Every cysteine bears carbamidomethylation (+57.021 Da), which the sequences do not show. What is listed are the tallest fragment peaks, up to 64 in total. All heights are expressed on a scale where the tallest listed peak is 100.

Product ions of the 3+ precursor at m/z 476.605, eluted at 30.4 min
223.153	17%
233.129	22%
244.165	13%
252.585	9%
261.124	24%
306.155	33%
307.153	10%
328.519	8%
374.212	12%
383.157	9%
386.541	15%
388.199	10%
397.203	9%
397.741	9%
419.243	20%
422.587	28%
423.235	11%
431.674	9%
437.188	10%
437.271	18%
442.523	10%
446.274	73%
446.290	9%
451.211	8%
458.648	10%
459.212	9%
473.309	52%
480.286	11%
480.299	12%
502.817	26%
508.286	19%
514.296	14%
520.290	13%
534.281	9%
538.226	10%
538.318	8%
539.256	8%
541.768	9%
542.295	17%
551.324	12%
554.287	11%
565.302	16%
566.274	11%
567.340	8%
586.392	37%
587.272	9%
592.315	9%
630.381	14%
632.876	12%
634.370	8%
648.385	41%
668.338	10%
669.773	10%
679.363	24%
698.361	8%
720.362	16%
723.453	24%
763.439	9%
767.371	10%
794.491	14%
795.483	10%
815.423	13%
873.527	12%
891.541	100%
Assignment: YPYIPAHITKPK - confident, 99%
Modifications: none; Bonds covered: 9 of 11; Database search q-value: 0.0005; Neutral mass: 1426.793 Da
Marked peaks: 233.129 = a2 | 244.165 = y2 | 261.124 = b2 | 306.155 = int(PAH) | 419.243 = int(IPAH) | 423.235 = int(AHIT) | 437.271 = y8-18^2 | 446.274 = y8^2 | 473.309 = y4 | 502.817 = y9^2 | 520.290 = int(PAHIT) | 542.295 = int(PYIPA) | 586.392 = y5 | 632.876 = y11^2 | 648.385 = int(PAHITK) | 723.453 = y6 | 794.491 = y7 | 873.527 = y8-18 | 891.541 = y8

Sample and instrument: The sample derives from Adineta vaga. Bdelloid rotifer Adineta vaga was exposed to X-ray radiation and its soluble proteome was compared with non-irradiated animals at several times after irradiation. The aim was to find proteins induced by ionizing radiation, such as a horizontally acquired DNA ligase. Sample details: material: whole animal soluble protein extract. Protease: trypsin. Acquired on timsTOF Pro.